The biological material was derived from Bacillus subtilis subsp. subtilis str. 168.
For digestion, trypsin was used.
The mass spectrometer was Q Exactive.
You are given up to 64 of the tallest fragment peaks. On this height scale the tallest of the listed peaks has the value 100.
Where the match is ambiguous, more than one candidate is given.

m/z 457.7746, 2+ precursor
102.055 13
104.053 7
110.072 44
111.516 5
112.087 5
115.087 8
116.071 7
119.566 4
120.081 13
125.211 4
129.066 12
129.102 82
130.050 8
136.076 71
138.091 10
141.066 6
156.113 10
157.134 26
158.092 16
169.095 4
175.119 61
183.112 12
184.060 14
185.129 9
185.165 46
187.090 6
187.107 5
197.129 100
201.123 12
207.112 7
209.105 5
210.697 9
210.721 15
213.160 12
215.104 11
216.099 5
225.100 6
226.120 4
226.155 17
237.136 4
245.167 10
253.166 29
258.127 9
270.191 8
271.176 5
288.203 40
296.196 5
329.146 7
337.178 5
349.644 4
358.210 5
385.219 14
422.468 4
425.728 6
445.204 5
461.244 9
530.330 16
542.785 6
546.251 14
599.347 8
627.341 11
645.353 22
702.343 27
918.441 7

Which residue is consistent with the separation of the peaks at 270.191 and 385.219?
Observed 115.028, residue mass 115.027, matched to asparagine (N) with deamidation.

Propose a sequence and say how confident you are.
IRN[Deamidated]EIIR [strong]

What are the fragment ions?
102.055 is E immonium, 112.087 is R-NH3 immonium, 158.092 is y1-NH3+, 175.119 is y1+, 253.166 is b2-NH3+, 270.191 is b2+, 271.176 is y2-NH3+, 288.203 is y2+, 385.219 is b3+, 530.330 is y4+, 599.347 is a5+, 627.341 is b5+, 645.353 is y5+

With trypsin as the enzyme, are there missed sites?
1 (after R2).